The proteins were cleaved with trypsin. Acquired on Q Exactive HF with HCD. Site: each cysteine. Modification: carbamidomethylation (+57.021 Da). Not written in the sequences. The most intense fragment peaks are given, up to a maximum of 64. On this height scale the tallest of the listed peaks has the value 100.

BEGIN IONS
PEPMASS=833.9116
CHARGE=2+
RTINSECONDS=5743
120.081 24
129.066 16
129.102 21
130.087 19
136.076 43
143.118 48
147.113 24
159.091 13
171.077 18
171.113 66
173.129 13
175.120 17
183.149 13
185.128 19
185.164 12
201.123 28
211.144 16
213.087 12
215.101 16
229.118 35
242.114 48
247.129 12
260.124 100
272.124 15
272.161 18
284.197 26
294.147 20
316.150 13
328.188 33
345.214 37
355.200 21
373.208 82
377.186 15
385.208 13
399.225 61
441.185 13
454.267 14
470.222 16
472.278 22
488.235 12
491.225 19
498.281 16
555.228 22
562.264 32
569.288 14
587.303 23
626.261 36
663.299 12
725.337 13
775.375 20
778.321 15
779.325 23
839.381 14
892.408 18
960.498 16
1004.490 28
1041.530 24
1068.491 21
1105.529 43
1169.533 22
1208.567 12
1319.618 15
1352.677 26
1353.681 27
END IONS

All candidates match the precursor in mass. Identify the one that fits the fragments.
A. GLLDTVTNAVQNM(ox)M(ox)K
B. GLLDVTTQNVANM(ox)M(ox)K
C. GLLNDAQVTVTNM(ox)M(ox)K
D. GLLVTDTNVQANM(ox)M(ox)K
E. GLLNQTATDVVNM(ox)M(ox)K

Option B: GLLDVTTQNVANM(ox)M(ox)K. Matched b and y fragment ions: 8 for A, 12 for B, 6 for C, 8 for D and 6 for E.

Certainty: 0.99
Peak labels: 129.10: y1-H2O | 130.09: y1-NH3 | 143.12: a2 | 147.11: y1 | 171.11: b2 | 284.20: b3 | 294.15: y2 | 316.15: internal DVT | 328.19: internal LDV | 377.19: y3-CH4SO | 399.23: b4 | 441.19: y3 | 555.23: y4 | 562.26: y5-CH4SO | 626.26: y5 | 725.34: y6 | 775.38: y7-CH4SO | 839.38: y7 | 1004.49: y9-CH4SO | 1068.49: y9 | 1105.53: y10-CH4SO | 1169.53: y10